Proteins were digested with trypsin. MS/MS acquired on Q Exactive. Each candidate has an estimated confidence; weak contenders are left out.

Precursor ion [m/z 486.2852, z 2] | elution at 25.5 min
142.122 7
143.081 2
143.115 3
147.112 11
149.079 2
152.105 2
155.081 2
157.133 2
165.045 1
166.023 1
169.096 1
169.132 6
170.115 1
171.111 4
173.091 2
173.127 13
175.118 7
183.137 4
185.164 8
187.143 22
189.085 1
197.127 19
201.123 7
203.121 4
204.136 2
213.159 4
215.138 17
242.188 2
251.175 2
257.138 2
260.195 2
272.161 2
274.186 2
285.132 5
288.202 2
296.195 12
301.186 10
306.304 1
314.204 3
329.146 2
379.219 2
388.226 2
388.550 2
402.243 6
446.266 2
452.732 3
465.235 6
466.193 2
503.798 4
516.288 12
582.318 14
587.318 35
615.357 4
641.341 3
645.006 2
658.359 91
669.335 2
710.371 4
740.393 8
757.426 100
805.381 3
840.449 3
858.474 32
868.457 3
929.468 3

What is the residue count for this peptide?
The peptide has 9 residues.

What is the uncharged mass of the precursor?
With 1.00728 as the proton mass, (m/z − 1.00728) × 2 = 970.556 Da.

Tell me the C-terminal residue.
R = arginine.

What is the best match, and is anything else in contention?
ITVAANNIR
How sure: almost certain, 99%

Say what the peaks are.
- 143.08: AA internal
- 171.11: VA internal
- 173.13: TV-CO internal
- 175.12: y1
- 187.14: a2
- 197.13: b2-H2O
- 201.12: TV internal
- 215.14: b2
- 272.16: TVA internal
- 288.20: y2
- 296.20: b3-H2O
- 314.20: b3
- 379.22: y7++
- 402.24: y3
- 516.29: y4
- 587.32: y5
- 658.36: y6
- 740.39: y7-NH3
- 757.43: y7
- 858.47: y8

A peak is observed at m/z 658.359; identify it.
At m/z 658.359 the ion is y6, which denotes the last 6 residues (AANNIR), charge 1+.

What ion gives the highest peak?
What appears at m/z 757.426 is y7, namely the last 7 residues (VAANNIR), charge 1+.

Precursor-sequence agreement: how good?
Theory gives m/z 486.2853; the error is then -0.1 ppm.

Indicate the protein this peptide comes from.
HECT-type E3 ubiquitin transferase (AT9943_LOCUS4024, A0A7G2E3B8), residues 211 to 219 (shared; other genes: 2).